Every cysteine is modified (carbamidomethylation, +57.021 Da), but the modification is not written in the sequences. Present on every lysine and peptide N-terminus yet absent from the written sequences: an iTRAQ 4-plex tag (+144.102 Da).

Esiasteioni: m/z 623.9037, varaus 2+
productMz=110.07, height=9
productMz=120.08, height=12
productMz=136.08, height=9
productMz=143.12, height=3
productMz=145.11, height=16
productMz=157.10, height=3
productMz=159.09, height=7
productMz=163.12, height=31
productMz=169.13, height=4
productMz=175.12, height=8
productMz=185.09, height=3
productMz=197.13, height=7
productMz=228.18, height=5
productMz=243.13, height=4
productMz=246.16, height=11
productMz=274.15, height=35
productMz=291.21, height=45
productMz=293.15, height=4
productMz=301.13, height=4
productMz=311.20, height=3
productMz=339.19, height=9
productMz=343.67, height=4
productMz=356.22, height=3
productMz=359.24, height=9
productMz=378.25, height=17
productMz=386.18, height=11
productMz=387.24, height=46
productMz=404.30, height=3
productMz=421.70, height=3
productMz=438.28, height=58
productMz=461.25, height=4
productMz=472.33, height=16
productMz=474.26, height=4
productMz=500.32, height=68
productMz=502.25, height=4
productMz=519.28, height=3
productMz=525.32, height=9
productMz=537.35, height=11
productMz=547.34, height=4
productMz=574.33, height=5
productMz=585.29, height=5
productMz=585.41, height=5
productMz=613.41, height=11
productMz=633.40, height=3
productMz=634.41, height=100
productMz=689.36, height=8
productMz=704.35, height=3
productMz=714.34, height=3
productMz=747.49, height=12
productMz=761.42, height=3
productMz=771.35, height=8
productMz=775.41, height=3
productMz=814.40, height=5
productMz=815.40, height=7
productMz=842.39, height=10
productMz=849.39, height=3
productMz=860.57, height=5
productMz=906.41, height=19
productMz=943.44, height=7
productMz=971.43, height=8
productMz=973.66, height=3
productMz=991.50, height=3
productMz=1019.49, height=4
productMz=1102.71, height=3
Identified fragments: 291.21 (y1 +K); 438.28 (y2 +F); 537.35 (y3 +V); 634.41 (y4 +P); 747.49 (y5 +I); 860.57 (y6 +L); 973.66 (y7 +I); 274.15 (b1 +E); 387.24 (b2 +I); 500.32 (b3 +L); 613.41 (b4 +I); 246.16 (a1); 359.24 (a2); 472.33 (a3); 585.41 (a4); 169.13 (internal-PV-CO); 197.13 (internal-PV); 120.08 (imm(F)); 145.11 (whole tag)
Sequences that fit:
1) EILIPVFK, probability 99%
Modified residues: only the fixed ones
Formula: C56[13C]6H103N11[15N]2O13
Calculated monoisotopic mass: 1245.7940 Da
From protein: ATP-citrate synthase (Acly, Q91V92)
Protein's organism: Mus musculus
Stretches of unproven order: none

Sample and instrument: Biological source: Mus musculus. Recorded for this sample: material: sperm; itraq mix: Cmtm4 knockout and wild type. Protease: trypsin. The instrument was Q Exactive.